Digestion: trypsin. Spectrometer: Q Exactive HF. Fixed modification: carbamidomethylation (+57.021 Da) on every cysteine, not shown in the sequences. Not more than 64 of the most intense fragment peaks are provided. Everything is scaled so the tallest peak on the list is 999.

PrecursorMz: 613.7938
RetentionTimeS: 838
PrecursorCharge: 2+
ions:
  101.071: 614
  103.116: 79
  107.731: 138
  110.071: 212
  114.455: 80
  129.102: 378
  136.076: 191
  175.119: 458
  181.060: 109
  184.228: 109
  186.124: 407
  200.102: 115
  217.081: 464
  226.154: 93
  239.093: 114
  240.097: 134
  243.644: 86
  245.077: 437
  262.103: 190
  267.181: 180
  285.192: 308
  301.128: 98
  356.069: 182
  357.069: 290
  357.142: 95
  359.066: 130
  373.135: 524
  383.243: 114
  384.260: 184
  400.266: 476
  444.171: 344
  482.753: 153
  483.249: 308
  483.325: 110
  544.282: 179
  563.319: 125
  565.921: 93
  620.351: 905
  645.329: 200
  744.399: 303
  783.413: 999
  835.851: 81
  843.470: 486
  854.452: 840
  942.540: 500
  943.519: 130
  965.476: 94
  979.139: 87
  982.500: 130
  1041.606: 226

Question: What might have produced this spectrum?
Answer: DEQAYGYPKR 0.99

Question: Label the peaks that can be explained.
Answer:
* 783.413 = y6
* 620.351 = y5
* 854.452 = y7
* 101.071 = immonium Q
* 373.135 = b3
* 400.266 = y3
* 217.081 = a2
* 175.119 = y1
* 245.077 = b2
* 444.171 = b4
* 483.249 = y8-NH3++
* 136.076 = immonium Y
* 982.500 = y8
* 200.102 = QA internal
* 383.243 = y3-NH3
* 965.476 = y8-NH3
* 226.154 = PK internal
Likely co-fragmented peptide: GKVVVVTGASGPR, charge 2, m/z 613.86; its peaks: b2 186.124, b3 285.192, b4 384.260, b5 483.325, y6 544.282, y7 645.329, y8 744.399, y9 843.470, y10 942.540, y11 1041.606